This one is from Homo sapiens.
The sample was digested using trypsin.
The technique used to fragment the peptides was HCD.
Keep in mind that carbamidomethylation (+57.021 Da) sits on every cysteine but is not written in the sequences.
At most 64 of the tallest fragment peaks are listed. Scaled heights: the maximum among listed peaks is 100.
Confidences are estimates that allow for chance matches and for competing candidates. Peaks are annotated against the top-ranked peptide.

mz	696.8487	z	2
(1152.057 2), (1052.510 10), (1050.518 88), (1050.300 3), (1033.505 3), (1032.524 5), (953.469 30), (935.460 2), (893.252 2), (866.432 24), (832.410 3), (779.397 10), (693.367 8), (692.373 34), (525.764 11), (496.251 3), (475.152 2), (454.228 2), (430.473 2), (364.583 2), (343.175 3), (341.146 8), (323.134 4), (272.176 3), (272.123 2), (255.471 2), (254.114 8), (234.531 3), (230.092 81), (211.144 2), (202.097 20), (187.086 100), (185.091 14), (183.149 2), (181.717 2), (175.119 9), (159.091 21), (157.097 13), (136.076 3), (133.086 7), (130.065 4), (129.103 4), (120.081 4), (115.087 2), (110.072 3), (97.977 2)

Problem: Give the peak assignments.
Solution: y1 at 175.12, y4 at 496.25, y6 at 692.37, y7 at 779.40, y8 at 866.43, y9 at 953.47, y10 at 1050.52, y10++ at 525.76, b1 at 230.09, b2 at 343.18, y9-H2O at 935.46, a1 at 202.10, int PS-CO at 157.10, int LP-CO at 183.15, int PS at 185.09, int LP at 211.14, int PSS-H2O at 254.11, int PSS at 272.12, immonium Y at 136.08, immonium W at 159.09

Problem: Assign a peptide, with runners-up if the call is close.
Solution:
1) [Carbamyl]-WLPSSSPVTGYR - 0.99